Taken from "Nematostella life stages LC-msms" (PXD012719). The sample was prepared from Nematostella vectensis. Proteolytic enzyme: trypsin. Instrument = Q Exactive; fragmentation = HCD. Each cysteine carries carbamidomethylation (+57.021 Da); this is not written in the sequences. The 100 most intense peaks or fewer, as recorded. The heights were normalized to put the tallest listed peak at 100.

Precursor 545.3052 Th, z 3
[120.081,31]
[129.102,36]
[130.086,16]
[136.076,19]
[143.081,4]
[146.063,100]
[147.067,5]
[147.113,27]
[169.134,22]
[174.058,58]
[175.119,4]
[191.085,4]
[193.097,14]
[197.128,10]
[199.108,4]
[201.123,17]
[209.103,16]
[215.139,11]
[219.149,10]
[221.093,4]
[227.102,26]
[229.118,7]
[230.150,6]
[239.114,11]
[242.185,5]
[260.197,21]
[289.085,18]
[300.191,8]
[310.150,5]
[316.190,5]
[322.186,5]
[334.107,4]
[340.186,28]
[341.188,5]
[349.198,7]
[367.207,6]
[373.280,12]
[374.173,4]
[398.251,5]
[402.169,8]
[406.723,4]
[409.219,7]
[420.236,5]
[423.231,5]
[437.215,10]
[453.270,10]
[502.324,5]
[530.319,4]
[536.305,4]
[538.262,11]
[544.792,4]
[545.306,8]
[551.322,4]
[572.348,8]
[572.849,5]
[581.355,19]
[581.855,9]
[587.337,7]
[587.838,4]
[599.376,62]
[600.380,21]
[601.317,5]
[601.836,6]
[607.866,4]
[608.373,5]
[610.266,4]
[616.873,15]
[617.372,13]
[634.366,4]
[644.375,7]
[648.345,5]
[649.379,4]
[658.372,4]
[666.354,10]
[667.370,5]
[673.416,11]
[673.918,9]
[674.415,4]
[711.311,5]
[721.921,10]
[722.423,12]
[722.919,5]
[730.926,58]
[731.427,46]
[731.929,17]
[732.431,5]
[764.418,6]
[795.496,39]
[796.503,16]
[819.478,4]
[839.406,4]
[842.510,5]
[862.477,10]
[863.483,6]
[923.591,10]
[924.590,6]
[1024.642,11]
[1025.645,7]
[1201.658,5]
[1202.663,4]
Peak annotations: 147.113 -> y1+ +K | 260.197 -> y2+ +L | 373.280 -> y3+ +I | 502.324 -> y4+ +E | 599.376 -> y5+ +P | 300.191 -> y5++ | 795.496 -> y7+ +PV | 398.251 -> y7++ | 923.591 -> y8+ +K | 1024.642 -> y9+ +T | 581.355 -> y10++ +H | 616.873 -> y11++ +A | 673.416 -> y12++ +L | 730.926 -> y13++ +D | 174.058 -> b1+ +(+42.01)-M | 289.085 -> b2+ +D | 402.169 -> b3+ +L | 610.266 -> b5+ +AH | 711.311 -> b6+ +T | 839.406 -> b7+ +K | 129.102 -> y1-H2O+ | 130.086 -> y1-NH3+ | 242.185 -> y2-H2O+ | 572.348 -> y10-H2O++ | 607.866 -> y11-H2O++ | 721.921 -> y13-H2O++ | 146.063 -> a1+ | 374.173 -> a3+ | 545.306 -> precursor+++ | 169.134 -> int(PV-CO) | 197.128 -> int(PV) | 199.108 -> int(PE-CO) | 201.123 -> int(DL-CO) | 209.103 -> int(AH) | 227.102 -> int(PE) | 229.118 -> int(DL) | 230.150 -> int(TK) | 239.114 -> int(HT) | 310.150 -> int(AHT) | 322.186 -> int(LAH) | 340.186 -> int(PEI) | 349.198 -> int(HTK-H2O) | 367.207 -> int(HTK) | 423.231 -> int(LAHT) | 437.215 -> int(DLAH) | 453.270 -> int(PEIL) | 536.305 -> int(PVPEI) | 147.067 -> a1+ 13C | 341.188 -> int(PEI) 13C | 572.849 -> y10-H2O++ 13C | 581.855 -> y10++ 13C | 600.380 -> y5+ 13C | 608.373 -> y11-H2O++ 13C | 617.372 -> y11++ 13C | 673.918 -> y12++ 13C | 674.415 -> y12++ 13C2 | 722.423 -> y13-H2O++ 13C | 722.919 -> y13-H2O++ 13C2 | 731.427 -> y13++ 13C | 731.929 -> y13++ 13C2 | 732.431 -> y13++ 13C3 | 796.503 -> y7+ 13C | 924.590 -> y8+ 13C | 1025.645 -> y9+ 13C
Call: (+42.01)-MDLAHTKPVPEILK
ID confidence: secure, 99%
Next best: nothing close
Precursor error: +1.7 ppm
Intensity explained: 80%
Cleavages seen: 12 of 13
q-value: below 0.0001
Protein match: Calcium-transporting ATPase (NEMVEDRAFT_v1g160437, A7RM93)
Species: Nematostella vectensis
Measured neutral mass: 1632.894 Da